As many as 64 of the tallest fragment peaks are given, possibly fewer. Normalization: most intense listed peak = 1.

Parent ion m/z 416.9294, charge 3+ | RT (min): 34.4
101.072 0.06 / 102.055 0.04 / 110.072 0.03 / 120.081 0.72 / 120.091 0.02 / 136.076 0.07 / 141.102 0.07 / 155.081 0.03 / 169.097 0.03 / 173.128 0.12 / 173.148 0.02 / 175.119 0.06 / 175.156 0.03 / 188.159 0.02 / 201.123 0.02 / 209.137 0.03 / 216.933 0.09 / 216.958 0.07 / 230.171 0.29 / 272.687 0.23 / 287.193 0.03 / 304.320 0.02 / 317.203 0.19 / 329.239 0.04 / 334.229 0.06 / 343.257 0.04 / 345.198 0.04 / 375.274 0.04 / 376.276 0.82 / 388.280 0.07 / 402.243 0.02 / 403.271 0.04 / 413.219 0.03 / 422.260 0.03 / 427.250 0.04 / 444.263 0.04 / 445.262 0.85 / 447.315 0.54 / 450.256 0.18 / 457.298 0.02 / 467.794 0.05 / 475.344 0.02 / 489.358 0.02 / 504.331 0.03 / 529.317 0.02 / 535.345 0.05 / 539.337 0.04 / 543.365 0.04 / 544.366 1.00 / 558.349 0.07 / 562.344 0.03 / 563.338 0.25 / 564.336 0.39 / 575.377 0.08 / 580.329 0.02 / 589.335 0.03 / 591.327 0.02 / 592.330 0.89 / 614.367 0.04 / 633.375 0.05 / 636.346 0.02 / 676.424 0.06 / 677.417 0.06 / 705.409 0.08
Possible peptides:
1) [TMT6plex]-SQFLPAK[TMT6plex]: 95%
PTMs: a TMT 6/10/11-plex tag on the N-terminus and a TMT 6/10/11-plex tag on K7
Precursor mass error: +1.6 ppm
Bond coverage: 6 of 6
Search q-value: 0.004
Observed mass: 1247.766 Da
Order taken from the database: none
Assignments:
544.37: y3
592.33: b3
445.26: b2
376.28: y1
120.08: immonium F
447.32: y2
564.34: a3
230.17: cleaved tag
272.69: y3++
317.20: b1
705.41: b4
141.10: internal PA-CO
101.07: immonium Q
677.42: a4
427.25: b2-H2O
169.10: internal PA

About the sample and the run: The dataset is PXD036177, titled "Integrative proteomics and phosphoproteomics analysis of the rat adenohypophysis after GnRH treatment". Biological source: Rattus norvegicus. Conditions of this sample: material: adenohypophysis; multiplexed conditions: negative control and GnRH (gonadorelin) treated. Proteins were proteolysed with trypsin. Setup: Q Exactive HF, HCD.